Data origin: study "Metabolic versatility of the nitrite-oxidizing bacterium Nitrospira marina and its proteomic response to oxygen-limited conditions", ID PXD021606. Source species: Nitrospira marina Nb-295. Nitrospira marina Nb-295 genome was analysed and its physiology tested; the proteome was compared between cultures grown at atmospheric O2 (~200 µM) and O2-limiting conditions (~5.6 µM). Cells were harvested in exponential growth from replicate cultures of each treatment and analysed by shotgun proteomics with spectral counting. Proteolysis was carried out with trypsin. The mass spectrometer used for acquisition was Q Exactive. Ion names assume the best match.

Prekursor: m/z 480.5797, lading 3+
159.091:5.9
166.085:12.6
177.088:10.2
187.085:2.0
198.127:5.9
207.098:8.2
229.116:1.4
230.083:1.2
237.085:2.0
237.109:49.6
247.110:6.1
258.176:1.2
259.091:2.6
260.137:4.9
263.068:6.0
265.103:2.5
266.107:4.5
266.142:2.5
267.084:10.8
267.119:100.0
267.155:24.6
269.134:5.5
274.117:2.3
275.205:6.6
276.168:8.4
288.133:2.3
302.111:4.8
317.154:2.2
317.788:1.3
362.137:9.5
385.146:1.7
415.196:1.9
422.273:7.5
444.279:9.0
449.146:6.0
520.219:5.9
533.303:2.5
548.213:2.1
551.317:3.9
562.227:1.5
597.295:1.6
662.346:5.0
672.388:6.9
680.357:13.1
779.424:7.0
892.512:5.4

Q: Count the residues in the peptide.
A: Its length is 11 residues.

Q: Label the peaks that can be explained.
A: 275.205 is y2+ +KK; 422.273 is y3+ +F; 551.317 is y4+ +E; 680.357 is y5+ +E; 779.424 is y6+ +V; 892.512 is y7+ +L; 247.110 is b2+ +VM[+15.9949]; 362.137 is b3+ +D; 548.213 is b4+ +W; 258.176 is y2-NH3+; 533.303 is y4-H2O+; 267.155 is y4-H2O++; 662.346 is y5-H2O+; 520.219 is a4+; 415.196 is internal DWL; 449.146 is internal M[+15.9949]DW; 562.227 is internal M[+15.9949]DWL; 159.091 is immonium W

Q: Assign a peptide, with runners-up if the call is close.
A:
  VM[+15.9949]DWLVEEFKK (prob. 99%)

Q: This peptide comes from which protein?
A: Chaperone protein DnaK (dnaK, D8PE01, Nitrospira defluvii), residues 231 to 241.

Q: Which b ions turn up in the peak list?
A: b2, b3 and b4.

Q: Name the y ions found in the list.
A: y2, y3, y4, y5, y6 and y7.

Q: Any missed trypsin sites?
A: The enzyme failed to cut after K10, giving a count of 1.